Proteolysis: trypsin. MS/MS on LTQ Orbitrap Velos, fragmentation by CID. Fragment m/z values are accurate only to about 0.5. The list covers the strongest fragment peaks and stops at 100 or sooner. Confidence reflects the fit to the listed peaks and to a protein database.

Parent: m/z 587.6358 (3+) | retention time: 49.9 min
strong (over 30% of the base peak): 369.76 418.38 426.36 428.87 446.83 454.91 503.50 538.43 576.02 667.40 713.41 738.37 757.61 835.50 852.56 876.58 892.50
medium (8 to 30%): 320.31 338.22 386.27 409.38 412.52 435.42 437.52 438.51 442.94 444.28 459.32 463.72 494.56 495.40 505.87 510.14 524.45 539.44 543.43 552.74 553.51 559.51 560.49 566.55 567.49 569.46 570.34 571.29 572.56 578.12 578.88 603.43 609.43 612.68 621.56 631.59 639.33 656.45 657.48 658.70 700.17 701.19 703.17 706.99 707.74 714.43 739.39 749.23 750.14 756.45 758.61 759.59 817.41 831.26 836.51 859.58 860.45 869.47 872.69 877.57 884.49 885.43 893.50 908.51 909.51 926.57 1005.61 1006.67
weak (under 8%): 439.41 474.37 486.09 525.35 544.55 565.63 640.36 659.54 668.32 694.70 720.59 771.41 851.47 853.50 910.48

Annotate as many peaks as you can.
338.22: y2, 538.43: y4, 667.40: y5, 738.37: y6, 835.50: y7, 418.38: y7^2, 892.50: y8, 446.83: y8^2, 1005.61: y9, 503.50: y9^2, 621.56: y11^2, 703.17: y12^2, 759.59: y13^2, 756.45: b6, 869.47: b7, 435.42: b7^2, 926.57: b8, 639.33: b5-H2O, 851.47: b7-H2O, 426.36: b7-H2O^2, 454.91: b8-H2O^2, 539.44: y4 isotope, 668.32: y5 isotope, 836.51: y7 isotope, 893.50: y8 isotope, 1006.67: y9 isotope

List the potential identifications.
QDLYHVIGPAETVYR - high

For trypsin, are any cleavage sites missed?
It has none.

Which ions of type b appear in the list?
b6, b7 and b8.